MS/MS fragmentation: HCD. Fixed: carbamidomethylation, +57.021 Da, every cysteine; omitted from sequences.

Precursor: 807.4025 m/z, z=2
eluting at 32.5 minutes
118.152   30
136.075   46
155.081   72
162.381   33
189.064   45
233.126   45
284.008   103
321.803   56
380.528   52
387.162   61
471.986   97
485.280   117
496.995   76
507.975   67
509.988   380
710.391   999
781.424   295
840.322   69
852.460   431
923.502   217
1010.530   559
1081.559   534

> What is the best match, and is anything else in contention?
GPYSQASAAAPQPAAAR
Probability: 99%

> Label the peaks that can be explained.
* 485.280 = y5
* 710.391 = y7 +PQ
* 781.424 = y8 +A
* 852.460 = y9 +A
* 923.502 = y10 +A
* 1010.530 = y11 +S
* 1081.559 = y12 +A
* 155.081 = b2 +GP
* 387.162 = b4-H2O
* 136.075 = Y immonium

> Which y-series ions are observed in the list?
y5, y7, y8, y9, y10, y11 and y12.